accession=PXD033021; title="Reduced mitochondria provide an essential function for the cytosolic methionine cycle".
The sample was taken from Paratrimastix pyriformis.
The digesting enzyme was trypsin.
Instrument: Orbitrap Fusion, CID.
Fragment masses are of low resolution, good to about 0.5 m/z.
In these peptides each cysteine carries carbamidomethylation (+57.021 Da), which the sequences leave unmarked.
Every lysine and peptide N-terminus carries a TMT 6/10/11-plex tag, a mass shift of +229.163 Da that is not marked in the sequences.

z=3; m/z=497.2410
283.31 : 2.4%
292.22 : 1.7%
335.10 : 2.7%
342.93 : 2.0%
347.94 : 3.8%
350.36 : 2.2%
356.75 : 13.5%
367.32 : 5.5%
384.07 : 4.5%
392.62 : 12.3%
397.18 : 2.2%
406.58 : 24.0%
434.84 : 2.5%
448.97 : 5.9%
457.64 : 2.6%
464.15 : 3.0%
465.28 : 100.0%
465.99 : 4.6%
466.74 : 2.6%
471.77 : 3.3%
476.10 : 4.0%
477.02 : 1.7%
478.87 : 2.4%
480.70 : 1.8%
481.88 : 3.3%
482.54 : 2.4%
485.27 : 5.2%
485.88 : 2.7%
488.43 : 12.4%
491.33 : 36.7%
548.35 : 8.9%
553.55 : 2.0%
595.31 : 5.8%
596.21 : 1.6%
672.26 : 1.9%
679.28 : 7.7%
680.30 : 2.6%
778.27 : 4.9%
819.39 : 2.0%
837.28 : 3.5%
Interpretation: DHTQ(deam)VMVNCR
Confidence: high, 98%
Formula: C57[13C]4H101N18[15N]O20S2 | Calculated monoisotopic mass: 1488.7016 Da | Precursor error: -0.3 ppm | Bonds covered: 4 of 9 | Protein match: Small nuclear ribonucleoprotein Sm D2 (PAPYR_5668, A0ABQ8UGW1) | Residues: 37-46 | Taxon: Paratrimastix pyriformis | Measured neutral mass: 1488.701 Da
Assignments: 335.10 y2; 356.75 b4++; 406.58 b5++; 464.15 b2-H2O; 471.77 b6++; 491.33 precursor-H2O+++; 548.35 y4; 679.28 y5; 680.30 y5 M+1; 778.27 y6